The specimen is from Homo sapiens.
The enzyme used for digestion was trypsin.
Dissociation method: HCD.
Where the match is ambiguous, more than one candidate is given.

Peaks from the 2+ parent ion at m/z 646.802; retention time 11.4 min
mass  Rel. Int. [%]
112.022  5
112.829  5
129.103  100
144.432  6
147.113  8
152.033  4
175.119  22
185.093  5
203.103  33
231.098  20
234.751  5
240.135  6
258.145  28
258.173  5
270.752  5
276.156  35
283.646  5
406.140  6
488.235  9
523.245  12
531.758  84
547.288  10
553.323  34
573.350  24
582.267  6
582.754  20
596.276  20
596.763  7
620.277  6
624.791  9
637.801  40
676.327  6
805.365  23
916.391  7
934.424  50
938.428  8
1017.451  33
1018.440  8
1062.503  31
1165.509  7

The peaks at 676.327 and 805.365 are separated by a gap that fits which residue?
They sit 129.038 apart, and that matches glutamate (E) (residue mass 129.043).

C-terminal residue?
K, that is, lysine.

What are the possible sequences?
TEKEEERDEK [secure, 99%]

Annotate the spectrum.
y1-H2O (129.103) | y8++ (531.758) | y7 (934.424) | precursor-H2O++ (637.801) | y2 (276.156) | b8 (1017.451) | a2 (203.103) | y8 (1062.503) | y2-H2O (258.145) | y6 (805.365) | y9++ (596.276) | b2 (231.098) | y8-NH3++ (523.245) | y4 (547.288) | b4 (488.235) | y1 (147.113) | y5 (676.327)

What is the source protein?
DNA (cytosine-5)-methyltransferase 1 (DNMT1, P26358), residues 231 to 240.

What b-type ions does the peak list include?
b2, b4 and b8.

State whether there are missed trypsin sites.
2 altogether: after K3 and R7.

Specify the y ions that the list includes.
y1, y2, y4, y5, y6, y7, y8 and y9.